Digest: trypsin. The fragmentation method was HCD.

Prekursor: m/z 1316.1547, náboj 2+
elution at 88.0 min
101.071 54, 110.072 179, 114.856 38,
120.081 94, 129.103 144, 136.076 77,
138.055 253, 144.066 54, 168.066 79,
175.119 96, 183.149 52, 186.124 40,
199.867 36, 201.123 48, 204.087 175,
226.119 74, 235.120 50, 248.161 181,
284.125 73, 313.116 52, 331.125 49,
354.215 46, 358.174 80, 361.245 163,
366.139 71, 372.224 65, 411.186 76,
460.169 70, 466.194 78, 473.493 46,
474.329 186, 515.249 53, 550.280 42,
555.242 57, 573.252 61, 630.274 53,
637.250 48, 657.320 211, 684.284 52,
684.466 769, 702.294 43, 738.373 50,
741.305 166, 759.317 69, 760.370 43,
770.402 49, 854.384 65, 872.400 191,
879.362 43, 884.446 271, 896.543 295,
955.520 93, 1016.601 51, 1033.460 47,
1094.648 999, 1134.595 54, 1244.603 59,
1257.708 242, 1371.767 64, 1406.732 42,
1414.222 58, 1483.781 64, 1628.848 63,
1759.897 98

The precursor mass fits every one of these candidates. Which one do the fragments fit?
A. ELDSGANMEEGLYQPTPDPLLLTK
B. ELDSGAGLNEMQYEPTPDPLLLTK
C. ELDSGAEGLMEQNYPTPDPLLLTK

The answer is C, ELDSGAEGLMEQNYPTPDPLLLTK. The b and y ion matches total 7 for A, 8 for B and 13 for C.

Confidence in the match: 90%
Labelled peaks: immonium Q 101.07, y1-H2O 129.10, immonium Y 136.08, y2 248.16, int. DSGA 331.13, y3 361.25, int. PTPD 411.19, y4 474.33, b6-H2O 555.24, b6 573.25, b7-H2O 684.28, y6 684.47, b7 702.29, b8-H2O 741.31, b8 759.32, b9-H2O 854.38, b9 872.40, y8 896.54, y10 1094.65, y11 1257.71, y14 1628.85, y15 1759.90